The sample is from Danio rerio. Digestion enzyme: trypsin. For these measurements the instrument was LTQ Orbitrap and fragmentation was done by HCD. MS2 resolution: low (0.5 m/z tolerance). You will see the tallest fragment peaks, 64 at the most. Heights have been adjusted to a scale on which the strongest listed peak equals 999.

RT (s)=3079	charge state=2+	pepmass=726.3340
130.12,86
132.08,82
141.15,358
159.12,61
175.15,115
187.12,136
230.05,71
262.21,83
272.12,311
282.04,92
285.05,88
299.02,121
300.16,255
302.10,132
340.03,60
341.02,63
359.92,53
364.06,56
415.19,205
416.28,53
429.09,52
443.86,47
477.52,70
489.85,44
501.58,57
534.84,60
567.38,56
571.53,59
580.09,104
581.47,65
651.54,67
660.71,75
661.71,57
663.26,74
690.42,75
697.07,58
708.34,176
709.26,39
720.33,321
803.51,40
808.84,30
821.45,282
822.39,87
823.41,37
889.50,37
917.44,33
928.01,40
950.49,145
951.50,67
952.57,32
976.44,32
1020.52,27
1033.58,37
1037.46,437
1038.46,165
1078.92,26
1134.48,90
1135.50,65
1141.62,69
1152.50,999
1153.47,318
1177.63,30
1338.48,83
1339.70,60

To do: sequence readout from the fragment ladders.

The precursor, m/z 726.3340 with charge state 2+, has neutral mass 1450.653 Da.

y ions: C-terminus first, starting mass water plus a proton (19.018):
y1 175.15: +156.13 = R
y2 262.21: +87.06 = S
y? 663.26: +401.05 = unidentified residues
y? 720.33: +57.07 = G
y? 821.45: +101.12 = T
y? 950.49: +129.04 = E
y? 1037.46: +86.97 = S
y? 1152.50: +115.04 = D
y? 1338.48: +185.98 = W
Step from the final y ion to the whole peptide (MH+): 113.18 = L/I

From the N-terminus, the b series, with one proton (1.007) as its origin:
b2 300.16: +299.15 = a gap, perhaps L/I + W
b3 415.19: +115.03 = D
b? 917.44: +502.25 = unidentified residues

Between the cleavages of b 917.44 and y 663.26, by the precursor mass: 128.03 = K/Q
Between the cleavages of b 917.44 and y 262.21, by the precursor mass: 273.02 = a gap, perhaps C(+57.02) + L/I, or S + W

From these steps alone: LWDSETG(K/Q)[gap 273.02]SR. Each L may be isoleucine.

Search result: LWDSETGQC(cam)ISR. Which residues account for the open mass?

- C(cam)I: calculated 273.115, observed 273.02
The peptide's calculated mass is 1450.651 Da.

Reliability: 99%
Peak identities:
- 1152.50: y10
- 1037.46: y9
- 720.33: y6
- 1153.47: y10 M+1
- 272.12: a2
- 821.45: y7
- 300.16: b2
- 415.19: b3
- 1038.46: y9 M+1
- 950.49: y8
- 175.15: y1
- 282.04: b2-H2O
- 1134.48: y10-H2O
- 822.39: y7 M+1
- 262.21: y2
- 1338.48: y11
- 663.26: y5
- 951.50: y8 M+1
- 159.12: imm(W)
- 416.28: b3 M+1
- 803.51: y7-H2O
- 889.50: a8
- 917.44: b8
- 1020.52: y9-NH3